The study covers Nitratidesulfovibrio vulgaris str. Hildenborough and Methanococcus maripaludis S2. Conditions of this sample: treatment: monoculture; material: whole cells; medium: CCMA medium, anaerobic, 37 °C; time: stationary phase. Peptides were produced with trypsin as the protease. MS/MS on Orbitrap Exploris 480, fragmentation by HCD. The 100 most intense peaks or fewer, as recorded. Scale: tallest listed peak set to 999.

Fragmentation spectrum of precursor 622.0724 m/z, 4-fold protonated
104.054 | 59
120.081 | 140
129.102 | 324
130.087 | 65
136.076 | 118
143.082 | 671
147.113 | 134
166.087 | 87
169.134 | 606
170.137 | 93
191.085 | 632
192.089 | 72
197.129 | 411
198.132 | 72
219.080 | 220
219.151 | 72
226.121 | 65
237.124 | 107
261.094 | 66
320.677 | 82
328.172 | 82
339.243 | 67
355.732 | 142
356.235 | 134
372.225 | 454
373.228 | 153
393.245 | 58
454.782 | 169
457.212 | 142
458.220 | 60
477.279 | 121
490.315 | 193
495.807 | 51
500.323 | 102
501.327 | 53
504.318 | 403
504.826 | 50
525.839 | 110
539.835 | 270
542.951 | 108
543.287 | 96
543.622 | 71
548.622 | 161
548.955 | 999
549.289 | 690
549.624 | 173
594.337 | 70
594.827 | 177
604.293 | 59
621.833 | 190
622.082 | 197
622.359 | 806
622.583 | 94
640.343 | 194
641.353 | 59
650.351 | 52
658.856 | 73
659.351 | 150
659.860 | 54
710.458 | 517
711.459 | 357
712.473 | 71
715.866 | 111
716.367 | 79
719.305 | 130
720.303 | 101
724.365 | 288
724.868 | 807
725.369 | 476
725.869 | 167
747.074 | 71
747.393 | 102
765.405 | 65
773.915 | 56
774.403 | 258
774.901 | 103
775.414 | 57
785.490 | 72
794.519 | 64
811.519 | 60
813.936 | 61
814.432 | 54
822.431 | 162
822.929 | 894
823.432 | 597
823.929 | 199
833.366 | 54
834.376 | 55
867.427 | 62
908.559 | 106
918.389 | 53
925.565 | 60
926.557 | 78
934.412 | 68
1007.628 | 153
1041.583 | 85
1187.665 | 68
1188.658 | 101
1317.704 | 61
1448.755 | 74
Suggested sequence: ALEKDASELWKESTSGIYSSKR (60%) / none of these (40%)
Precursor neutral mass: 2484.260 Da
Interpreted peaks: 136.08: imm. Y, 320.68: y5^2, 477.28: y4, 640.34: y5